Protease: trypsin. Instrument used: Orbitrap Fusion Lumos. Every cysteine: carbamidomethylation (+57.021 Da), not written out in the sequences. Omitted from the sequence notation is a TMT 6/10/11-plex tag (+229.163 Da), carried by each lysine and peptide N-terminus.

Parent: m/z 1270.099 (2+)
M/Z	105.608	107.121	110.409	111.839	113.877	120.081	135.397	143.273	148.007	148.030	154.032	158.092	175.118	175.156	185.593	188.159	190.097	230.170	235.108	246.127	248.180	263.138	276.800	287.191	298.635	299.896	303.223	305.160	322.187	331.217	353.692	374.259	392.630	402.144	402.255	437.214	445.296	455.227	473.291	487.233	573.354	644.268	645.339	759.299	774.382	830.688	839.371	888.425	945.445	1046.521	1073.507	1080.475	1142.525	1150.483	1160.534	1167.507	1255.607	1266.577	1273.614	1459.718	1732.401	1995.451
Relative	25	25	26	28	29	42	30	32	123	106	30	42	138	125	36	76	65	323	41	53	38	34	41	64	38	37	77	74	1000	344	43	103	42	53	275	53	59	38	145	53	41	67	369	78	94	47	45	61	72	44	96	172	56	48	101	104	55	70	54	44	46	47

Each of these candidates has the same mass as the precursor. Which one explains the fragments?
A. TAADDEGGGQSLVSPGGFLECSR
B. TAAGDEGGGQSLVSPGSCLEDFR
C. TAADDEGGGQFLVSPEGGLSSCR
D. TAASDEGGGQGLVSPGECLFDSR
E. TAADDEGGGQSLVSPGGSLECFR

(B)

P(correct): 99%
Fragment ions: immonium F at 120.081; y1-NH3 at 158.092; y1 at 175.118; cleaved tag at 230.170; a1 at 303.223; y2-NH3 at 305.160; y2 at 322.187; b1 at 331.217; a2 at 374.259; PGSC internal at 402.144; b2 at 402.255; y3 at 437.214; a3 at 445.296; b3 at 473.291; PGSCLE internal at 644.268; b5 at 645.339; b6 at 774.382; y6 at 839.371; b8 at 888.425; b9 at 945.445; b10 at 1073.507; y9 at 1080.475; b11-H2O at 1142.525; y10-NH3 at 1150.483; b11 at 1160.534; y10 at 1167.507; b12-H2O at 1255.607; y11 at 1266.577; b12 at 1273.614; b14 at 1459.718